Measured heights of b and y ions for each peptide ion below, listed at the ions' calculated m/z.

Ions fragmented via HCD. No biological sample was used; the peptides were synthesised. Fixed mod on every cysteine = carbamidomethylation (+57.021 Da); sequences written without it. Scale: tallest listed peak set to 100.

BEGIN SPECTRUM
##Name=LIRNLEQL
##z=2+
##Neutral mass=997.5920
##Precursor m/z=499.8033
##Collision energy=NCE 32
1. 885.515 | 3 y7
2. 867.505 | 26 b7
3. 772.431 | 14 y6
4. 739.446 | 100 b6
5. 610.404 | 33 b5
6. 497.319 | 17 b4
7. 434.256 | 2 b7^2
8. 383.277 | 7 b3
9. 370.227 | 6 b6^2
10. 305.705 | 3 b5^2
11. 260.160 | 7 y2
12. 249.163 | 5 b4^2
13. 227.175 | 4 b2
14. 132.102 | 21 y1
END SPECTRUM

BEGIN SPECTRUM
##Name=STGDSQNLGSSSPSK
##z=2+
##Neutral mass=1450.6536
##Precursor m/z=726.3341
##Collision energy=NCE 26
1. 1263.581 | 27 y13
2. 1206.560 | 8 y12
3. 1121.471 | 4 b12
4. 1091.533 | 26 y11
5. 1034.438 | 2 b11
6. 1004.501 | 17 y10
7. 947.406 | 1 b10
8. 876.442 | 45 y9
9. 860.374 | 3 b9
10. 803.353 | 14 b8
11. 762.399 | 31 y8
12. 690.269 | 7 b7
13. 682.818 | 10 y14^2
14. 649.315 | 100 y7
15. 632.294 | 20 y13^2
16. 603.784 | 2 y12^2
17. 592.294 | 18 y6
18. 576.226 | 7 b6
19. 546.270 | 4 y11^2
20. 505.262 | 17 y5
21. 502.754 | 1 y10^2
22. 448.167 | 7 b5
23. 418.230 | 21 y4
24. 361.135 | 20 b4
25. 331.198 | 50 y3
26. 246.108 | 2 b3
27. 234.145 | 5 y2
28. 189.087 | 27 b2
29. 147.113 | 5 y1
END SPECTRUM

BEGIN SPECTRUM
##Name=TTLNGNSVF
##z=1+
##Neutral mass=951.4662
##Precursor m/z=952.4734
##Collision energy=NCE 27
1. 787.394 | 52 b8
2. 750.378 | 33 y7
3. 688.326 | 100 b7
4. 637.294 | 39 y6
5. 601.294 | 44 b6
6. 523.251 | 11 y5
7. 487.251 | 40 b5
8. 430.230 | 56 b4
9. 316.187 | 15 b3
10. 265.155 | 8 y2
11. 203.103 | 35 b2
12. 166.086 | 5 y1
END SPECTRUM

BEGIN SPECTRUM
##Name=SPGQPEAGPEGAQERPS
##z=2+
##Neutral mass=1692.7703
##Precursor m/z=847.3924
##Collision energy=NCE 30
1. 1509.693 | 12 y15
2. 1452.671 | 4 y14
3. 1324.613 | 100 y13
4. 1227.560 | 18 y12
5. 1098.517 | 49 y11
6. 1027.480 | 31 y10
7. 970.459 | 19 y9
8. 950.421 | 3 b10
9. 821.379 | 5 b9
10. 803.876 | 30 y16^2
11. 755.350 | 20 y15^2
12. 746.345 | 6 b15^2
13. 744.363 | 18 y7
14. 726.839 | 20 y14^2
15. 724.326 | 3 b8
16. 667.305 | 6 b7
17. 662.810 | 49 y13^2
18. 616.305 | 10 y5
19. 614.284 | 3 y12^2
20. 596.267 | 9 b6
21. 549.762 | 6 y11^2
22. 488.246 | 4 y4
23. 370.172 | 71 b4
24. 359.204 | 5 y3
25. 242.114 | 15 b3
26. 203.103 | 4 y2
27. 185.092 | 24 b2
END SPECTRUM

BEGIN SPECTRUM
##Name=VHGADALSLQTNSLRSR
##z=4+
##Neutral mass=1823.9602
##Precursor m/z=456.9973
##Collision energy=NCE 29
1. 751.373 | 7 b8
2. 664.341 | 12 b7
3. 637.862 | 3 y11^2
4. 581.320 | 100 y10^2
5. 551.257 | 51 b6
6. 537.804 | 40 y9^2
7. 481.262 | 75 y8^2
8. 480.220 | 6 b5
9. 417.233 | 30 y7^2
10. 376.190 | 2 b8^2
11. 366.709 | 4 y6^2
12. 365.193 | 1 b4
13. 358.872 | 1 y9^3
14. 294.156 | 2 b3
15. 237.135 | 6 b2
16. 175.119 | 3 y1
END SPECTRUM

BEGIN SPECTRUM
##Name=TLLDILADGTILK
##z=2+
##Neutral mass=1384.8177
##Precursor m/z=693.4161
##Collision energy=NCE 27
1. 1171.693 | 66 y11
2. 1058.609 | 60 y10
3. 943.582 | 29 y9
4. 912.504 | 2 b9
5. 855.482 | 1 b8
6. 830.498 | 94 y8
7. 740.455 | 3 b7
8. 717.414 | 78 y7
9. 669.418 | 8 b6
10. 646.377 | 26 y6
11. 586.350 | 6 y11^2
12. 556.334 | 23 b5
13. 531.350 | 18 y5
14. 474.329 | 3 y4
15. 472.295 | 4 y9^2
16. 443.250 | 51 b4
17. 373.281 | 4 y3
18. 328.223 | 18 b3
19. 260.197 | 7 y2
20. 215.139 | 100 b2
21. 147.113 | 7 y1
END SPECTRUM

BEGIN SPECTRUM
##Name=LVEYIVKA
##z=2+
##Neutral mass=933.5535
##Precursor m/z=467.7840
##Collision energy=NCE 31
1. 821.477 | 29 y7
2. 722.408 | 95 y6
3. 593.366 | 28 y5
4. 505.266 | 39 b4
5. 430.302 | 21 y4
6. 342.202 | 21 b3
7. 317.218 | 63 y3
8. 218.150 | 100 y2
9. 213.160 | 70 b2
END SPECTRUM

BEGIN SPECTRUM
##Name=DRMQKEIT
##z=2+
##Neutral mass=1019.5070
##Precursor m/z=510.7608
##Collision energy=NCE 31
1. 901.456 | 5 b7
2. 788.372 | 86 b6
3. 659.329 | 56 b5
4. 531.234 | 51 b4
5. 453.247 | 6 y7^2
6. 451.232 | 71 b7^2
7. 403.176 | 10 b3
8. 394.690 | 100 b6^2
9. 330.168 | 5 b5^2
10. 272.135 | 7 b2
11. 233.150 | 20 y2
12. 120.066 | 17 y1
END SPECTRUM

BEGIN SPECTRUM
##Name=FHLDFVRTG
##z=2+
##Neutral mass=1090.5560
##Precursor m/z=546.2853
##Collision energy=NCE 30
1. 944.495 | 2 y8
2. 807.436 | 97 y7
3. 759.382 | 1 b6
4. 694.352 | 42 y6
5. 660.314 | 2 b5
6. 579.325 | 18 y5
7. 513.246 | 5 b4
8. 472.751 | 74 y8^2
9. 458.245 | 3 b7^2
10. 432.257 | 4 y4
11. 398.219 | 23 b3
12. 333.188 | 4 y3
13. 285.135 | 100 b2
END SPECTRUM

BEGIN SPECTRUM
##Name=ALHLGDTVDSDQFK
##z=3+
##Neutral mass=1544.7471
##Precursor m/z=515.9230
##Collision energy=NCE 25
1. 922.463 | 2 b9
2. 838.394 | 4 y7
3. 807.436 | 4 b8
4. 739.326 | 100 y6
5. 708.367 | 61 b7
6. 624.299 | 22 y5
7. 607.320 | 9 b6
8. 537.267 | 7 y4
9. 492.293 | 2 b5
10. 461.735 | 4 b9^2
11. 435.271 | 4 b4
12. 422.240 | 3 y3
13. 419.701 | 2 y7^2
14. 404.222 | 3 b8^2
15. 370.167 | 5 y6^2
16. 354.687 | 8 b7^2
17. 322.187 | 5 b3
18. 312.653 | 2 y5^2
19. 294.181 | 5 y2
20. 147.113 | 3 y1
END SPECTRUM

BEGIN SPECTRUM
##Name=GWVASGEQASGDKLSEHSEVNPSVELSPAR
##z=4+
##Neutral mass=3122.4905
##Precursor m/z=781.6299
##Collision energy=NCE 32
1. 1384.707 | 5 y13
2. 1297.675 | 3 y12
3. 1283.623 | 4 y24^2
4. 1177.038 | 2 b23^2
5. 1155.072 | 8 y22^2
6. 1119.553 | 10 y21^2
7. 1084.996 | 10 b21^2
8. 1076.037 | 4 y20^2
9. 1069.564 | 19 y10
10. 1027.974 | 3 b20^2
11. 960.804 | 6 y28^3
12. 955.521 | 37 y9
13. 927.770 | 10 b27^3
14. 925.966 | 3 y17^2
15. 913.919 | 13 b18^2
16. 904.102 | 8 y26^3
17. 898.760 | 3 b26^3
18. 875.091 | 4 y25^3
19. 870.403 | 3 b17^2
20. 869.424 | 4 y16^2
21. 858.468 | 6 y8
22. 815.368 | 2 b8
23. 771.436 | 21 y7
24. 770.384 | 2 y22^3
25. 761.386 | 5 y14^2
26. 687.310 | 2 b7
27. 672.367 | 31 y6
28. 543.325 | 22 y5
29. 501.246 | 2 b5
30. 478.264 | 12 y9^2
31. 430.241 | 26 y4
32. 414.214 | 5 b4
33. 343.176 | 22 b3
34. 244.108 | 100 b2
35. 175.119 | 9 y1
36. 172.108 | 3 y3^2
END SPECTRUM